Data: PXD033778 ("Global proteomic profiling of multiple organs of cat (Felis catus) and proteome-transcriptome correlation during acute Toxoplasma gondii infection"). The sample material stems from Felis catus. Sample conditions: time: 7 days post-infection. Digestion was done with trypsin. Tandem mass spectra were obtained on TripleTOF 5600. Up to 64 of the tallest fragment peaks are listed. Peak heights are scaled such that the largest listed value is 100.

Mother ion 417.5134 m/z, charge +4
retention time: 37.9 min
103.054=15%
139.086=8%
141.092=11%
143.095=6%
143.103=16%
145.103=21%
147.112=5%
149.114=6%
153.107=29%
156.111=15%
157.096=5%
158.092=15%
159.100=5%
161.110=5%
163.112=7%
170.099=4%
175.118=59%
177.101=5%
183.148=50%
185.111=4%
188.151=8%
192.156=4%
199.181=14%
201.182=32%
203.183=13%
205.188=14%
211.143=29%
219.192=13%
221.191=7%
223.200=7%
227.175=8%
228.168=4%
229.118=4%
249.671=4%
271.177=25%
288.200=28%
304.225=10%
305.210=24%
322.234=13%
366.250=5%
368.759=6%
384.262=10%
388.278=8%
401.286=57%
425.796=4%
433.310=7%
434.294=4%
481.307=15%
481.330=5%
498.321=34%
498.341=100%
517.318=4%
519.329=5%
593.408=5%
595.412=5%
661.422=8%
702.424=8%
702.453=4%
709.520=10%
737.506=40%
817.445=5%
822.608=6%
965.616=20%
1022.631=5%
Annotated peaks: 175.118 = y1, 288.200 = y2, 401.286 = y3, 498.341 = y4, 249.671 = y4^2, 702.424 = y6, 817.445 = y7, 737.506 = b1, 425.796 = b2^2, 965.616 = b3, 1022.631 = b4, 158.092 = y1-NH3, 271.177 = y2-NH3, 384.262 = y3-NH3, 481.307 = y4-NH3, 709.520 = a1, 822.608 = a2, 183.148 = internal-PL-CO, 199.181 = internal-LL-CO, 211.143 = internal-PL, 227.175 = internal-LL, 229.118 = internal-LD, 305.210 = tag ion
Potential peptides:
#1 (itraq8)-K(itraq8)LDGFPLLR | 0.99
Modifications: an iTRAQ 8-plex tag on the N-terminus and an iTRAQ 8-plex tag on K1 | Share of listed intensity explained: 58% | Bond coverage: 8 of 8 | Precursor neutral mass: 1666.024 Da